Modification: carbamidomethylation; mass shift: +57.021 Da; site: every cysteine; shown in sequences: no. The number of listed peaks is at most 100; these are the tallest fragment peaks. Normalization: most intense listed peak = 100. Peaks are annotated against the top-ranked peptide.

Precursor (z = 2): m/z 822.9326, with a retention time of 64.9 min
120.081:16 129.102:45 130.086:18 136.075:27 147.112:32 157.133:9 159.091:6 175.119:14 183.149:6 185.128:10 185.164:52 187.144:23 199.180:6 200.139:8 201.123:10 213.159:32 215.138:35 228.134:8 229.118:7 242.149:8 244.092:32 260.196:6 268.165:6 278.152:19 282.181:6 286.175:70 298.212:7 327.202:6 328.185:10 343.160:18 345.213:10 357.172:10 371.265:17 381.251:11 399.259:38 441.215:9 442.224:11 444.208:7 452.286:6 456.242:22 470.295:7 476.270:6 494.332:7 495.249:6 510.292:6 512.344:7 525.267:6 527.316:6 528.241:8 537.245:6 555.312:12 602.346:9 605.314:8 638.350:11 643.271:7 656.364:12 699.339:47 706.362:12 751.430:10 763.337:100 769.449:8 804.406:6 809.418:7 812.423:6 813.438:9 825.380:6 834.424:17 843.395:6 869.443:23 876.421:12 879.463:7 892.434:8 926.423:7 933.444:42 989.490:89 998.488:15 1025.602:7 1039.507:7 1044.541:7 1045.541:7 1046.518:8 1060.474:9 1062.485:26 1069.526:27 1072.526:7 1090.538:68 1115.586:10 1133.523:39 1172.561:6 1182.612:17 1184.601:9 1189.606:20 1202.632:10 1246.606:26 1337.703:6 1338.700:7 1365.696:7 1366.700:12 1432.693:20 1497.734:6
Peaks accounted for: 147.112 is y1 +K; 260.196 is y2 +I; 476.270 is y4 +ES; 605.314 is y5 +E; 706.362 is y6 +T; 892.434 is y7 +W; 989.490 is y8 +P; 495.249 is y8^2+; 1090.538 is y9 +T; 1189.606 is y10 +V; 1432.693 is y12 +DQ; 213.159 is b2 +VI; 328.185 is b3 +D; 456.242 is b4 +Q; 555.312 is b5 +V; 656.364 is b6 +T; 129.102 is y1-18; 130.086 is y1-17; 1072.526 is y9-18; 638.350 is b6-18; 185.164 is a2; 527.316 is a5; 343.160 is DQV internal; 444.208 is DQVT internal; 643.271 is PWTEE internal; 159.091 is imm(W)
Top candidate: VIDQVTPWTEESIK
Probability correct: 0.90
Alternative assignments: n/a
Mods: none
Formula: C74H117N17O25
Share of listed intensity explained: 33%
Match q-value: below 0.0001

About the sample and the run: Organism(s): Nasonia vitripennis. Proteins were subjected to digestion with trypsin. Spectra from Q Exactive HF.